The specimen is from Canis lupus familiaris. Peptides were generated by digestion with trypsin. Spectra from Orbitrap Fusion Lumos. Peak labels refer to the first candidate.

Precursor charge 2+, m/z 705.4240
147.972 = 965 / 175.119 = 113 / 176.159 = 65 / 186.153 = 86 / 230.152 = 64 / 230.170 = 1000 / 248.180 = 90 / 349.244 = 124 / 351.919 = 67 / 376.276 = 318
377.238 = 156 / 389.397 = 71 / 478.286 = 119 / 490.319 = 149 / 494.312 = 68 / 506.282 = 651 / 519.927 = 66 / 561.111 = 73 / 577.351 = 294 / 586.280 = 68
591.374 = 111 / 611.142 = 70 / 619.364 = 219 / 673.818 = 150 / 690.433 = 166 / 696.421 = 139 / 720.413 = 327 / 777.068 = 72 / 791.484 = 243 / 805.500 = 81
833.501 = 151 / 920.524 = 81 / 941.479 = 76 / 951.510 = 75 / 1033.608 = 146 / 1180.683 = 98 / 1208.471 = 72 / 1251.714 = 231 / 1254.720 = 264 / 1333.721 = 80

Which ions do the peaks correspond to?
m/z 376.276: y1 +K(+229.16)
m/z 490.319: y2 +N
m/z 577.351: y3 +S
m/z 690.433: y4 +L
m/z 791.484: y5 +T
m/z 1033.608: y7 +EI
m/z 377.238: b1 +(+229.16)-F
m/z 506.282: b2 +E
m/z 619.364: b3 +I
m/z 720.413: b4 +T
m/z 833.501: b5 +L
m/z 920.524: b6 +S
m/z 349.244: a1
m/z 478.286: a2
m/z 591.374: a3
m/z 805.500: a5
m/z 696.421: parent-H2O++
m/z 230.170: cleaved tag

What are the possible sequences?
(+229.16)-FEITLSNK(+229.16) (99%)

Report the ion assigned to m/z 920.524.
mz=920.524; ion=b6; description=the first 6 residues (FEITLS), charge 1+

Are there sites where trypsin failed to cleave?
Zero.

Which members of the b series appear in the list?
b1, b2, b3, b4, b5 and b6.